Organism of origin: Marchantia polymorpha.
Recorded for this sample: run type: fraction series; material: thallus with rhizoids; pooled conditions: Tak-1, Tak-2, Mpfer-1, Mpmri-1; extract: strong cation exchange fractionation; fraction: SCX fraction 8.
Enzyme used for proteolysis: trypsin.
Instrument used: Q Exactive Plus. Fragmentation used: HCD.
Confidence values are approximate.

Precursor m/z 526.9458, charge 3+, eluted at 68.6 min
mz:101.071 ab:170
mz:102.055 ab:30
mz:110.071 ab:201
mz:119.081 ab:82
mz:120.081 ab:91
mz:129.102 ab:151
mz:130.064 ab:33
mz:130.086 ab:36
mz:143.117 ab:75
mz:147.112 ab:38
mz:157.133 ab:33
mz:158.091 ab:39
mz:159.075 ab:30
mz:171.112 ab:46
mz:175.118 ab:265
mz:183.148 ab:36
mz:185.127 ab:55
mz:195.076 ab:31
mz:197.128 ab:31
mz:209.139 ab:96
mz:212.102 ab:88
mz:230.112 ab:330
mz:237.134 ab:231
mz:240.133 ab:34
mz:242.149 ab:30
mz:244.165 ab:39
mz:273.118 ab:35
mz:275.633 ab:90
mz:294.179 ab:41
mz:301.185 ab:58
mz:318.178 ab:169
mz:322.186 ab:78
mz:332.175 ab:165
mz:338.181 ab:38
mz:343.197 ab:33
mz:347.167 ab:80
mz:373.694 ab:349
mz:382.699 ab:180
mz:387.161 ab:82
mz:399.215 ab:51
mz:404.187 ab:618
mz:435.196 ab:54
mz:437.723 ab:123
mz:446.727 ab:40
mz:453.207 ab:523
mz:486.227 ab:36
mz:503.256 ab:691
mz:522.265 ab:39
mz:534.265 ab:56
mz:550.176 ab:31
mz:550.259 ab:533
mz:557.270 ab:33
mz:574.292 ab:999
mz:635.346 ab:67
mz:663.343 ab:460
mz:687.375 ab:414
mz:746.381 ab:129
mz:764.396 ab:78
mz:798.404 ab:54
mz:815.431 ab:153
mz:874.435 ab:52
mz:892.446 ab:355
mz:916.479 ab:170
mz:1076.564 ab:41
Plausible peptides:
1) HVTDPITQLAVGGDR (confidence 0.99)
Modifications: none
Chemical formula: C67H111N21O23
Calculated monoisotopic mass: 1577.8162 Da
Precursor error: -0.4 ppm
Explained intensity: 88%
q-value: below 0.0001
Neutral mass: 1577.816 Da
Order taken from the database: H1-V2, G13-D14
Peak labels: imm(Q) at 101.071, imm(H) at 110.071, internal AV-CO at 143.117, internal LA-CO at 157.133, y1-NH3 at 158.091, internal AV at 171.112, y1 at 175.118, internal LA at 185.127, a2 at 209.139, internal TQ-H2O at 212.102, internal TQ at 230.112, b2 at 237.134, internal QL at 242.149, y2-NH3 at 273.118, b5^2 at 275.633, b6^2 at 332.175, b3 at 338.181, internal ITQ at 343.197, y3 at 347.167, b7-H2O^2 at 373.694, b7^2 at 382.699, y4-NH3 at 387.161, y8-H2O^2 at 399.215, y4 at 404.187, b4-H2O at 435.196, b8-H2O^2 at 437.723, b8^2 at 446.727, b4 at 453.207, y5-NH3 at 486.227, y5 at 503.256, a5 at 522.265, b5 at 550.259, y6-NH3 at 557.270, y6 at 574.292, a6 at 635.346, b6 at 663.343, y7 at 687.375, b7-H2O at 746.381, b7 at 764.396, y8-NH3 at 798.404, y8 at 815.431, b8-H2O at 874.435, b8 at 892.446, y9 at 916.479, b10 at 1076.564